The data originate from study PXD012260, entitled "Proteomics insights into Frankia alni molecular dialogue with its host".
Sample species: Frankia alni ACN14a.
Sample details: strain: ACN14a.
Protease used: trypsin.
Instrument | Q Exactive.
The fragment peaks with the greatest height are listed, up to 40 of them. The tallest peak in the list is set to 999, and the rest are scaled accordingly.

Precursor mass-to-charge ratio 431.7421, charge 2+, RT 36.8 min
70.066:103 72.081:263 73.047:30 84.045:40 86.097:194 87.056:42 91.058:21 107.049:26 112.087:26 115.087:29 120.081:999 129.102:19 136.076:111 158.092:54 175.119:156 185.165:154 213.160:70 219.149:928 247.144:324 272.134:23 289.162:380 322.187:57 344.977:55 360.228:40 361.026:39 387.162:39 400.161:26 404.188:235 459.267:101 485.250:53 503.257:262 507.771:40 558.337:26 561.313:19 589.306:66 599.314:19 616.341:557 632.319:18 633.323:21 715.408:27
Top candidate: FVLVDGGR
Match confidence: confident
PTMs: none; Elemental formula: C39H63N11O11; Calculated monoisotopic mass: 861.4709 Da; Share of listed intensity explained: 84%; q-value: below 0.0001; Species: Frankia alni; Order not shown by the fragments: none
Assignments: y1 at 175.119 | y3 at 289.162 | y4 at 404.188 | y5 at 503.257 | y6 at 616.341 | y7 at 715.408 | b2 at 247.144 | b3 at 360.228 | y1-NH3 at 158.092 | y3-NH3 at 272.134 | y4-NH3 at 387.162 | y5-H2O at 485.250 | y6-NH3 at 599.314 | a2 at 219.149 | int(VL-CO) at 185.165 | int(VL) at 213.160 | imm. V at 72.081 | imm. L/I at 86.097 | imm. R-NH3 at 112.087 | imm. F at 120.081